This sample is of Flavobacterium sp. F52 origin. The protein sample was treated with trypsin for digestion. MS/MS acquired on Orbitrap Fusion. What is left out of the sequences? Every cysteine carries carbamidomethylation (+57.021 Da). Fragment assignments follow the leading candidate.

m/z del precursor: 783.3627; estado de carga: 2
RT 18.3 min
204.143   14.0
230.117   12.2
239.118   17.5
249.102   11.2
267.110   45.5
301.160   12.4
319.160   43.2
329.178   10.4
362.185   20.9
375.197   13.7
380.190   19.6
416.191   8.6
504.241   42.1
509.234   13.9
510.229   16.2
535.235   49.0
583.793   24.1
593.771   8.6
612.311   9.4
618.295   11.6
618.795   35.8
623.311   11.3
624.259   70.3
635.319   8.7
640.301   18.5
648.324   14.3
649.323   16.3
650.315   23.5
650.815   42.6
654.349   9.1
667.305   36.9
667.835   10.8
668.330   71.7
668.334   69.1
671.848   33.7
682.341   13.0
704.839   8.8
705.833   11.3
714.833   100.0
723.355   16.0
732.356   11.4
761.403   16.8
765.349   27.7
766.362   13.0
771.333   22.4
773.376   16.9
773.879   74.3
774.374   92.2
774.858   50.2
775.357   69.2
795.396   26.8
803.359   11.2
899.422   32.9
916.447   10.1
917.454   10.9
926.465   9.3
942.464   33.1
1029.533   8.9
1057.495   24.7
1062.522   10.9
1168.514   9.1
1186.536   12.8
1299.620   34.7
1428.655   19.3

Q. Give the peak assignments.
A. y3 +AER at 375.197, y4 +E at 504.241, y5 +Y at 667.305, y6 +K at 795.396, y7 +F at 942.464, y8 +D at 1057.495, y9 +E at 1186.536, y9++ at 593.771, y10 +I at 1299.620, y10++ at 650.315, y11 +E at 1428.655, y11++ at 714.833, b2 +HE at 267.110, b3 +I at 380.190, b4 +E at 509.234, b5 +D at 624.259, b6 +F at 771.333, b7 +K at 899.422, y9-H2O at 1168.514, y11-H2O++ at 705.833, b2-H2O at 249.102, b3-H2O at 362.185, a2 at 239.118, precursor-NH3++ at 774.858, precursor-NH3++ iso1 at 775.357

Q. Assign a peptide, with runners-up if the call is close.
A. HEIEDFKYEAER
Match confidence: confident, 99%

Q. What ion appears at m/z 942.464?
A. At m/z 942.464: y7, corresponding to the last 7 residues (FKYEAER), charge 1+.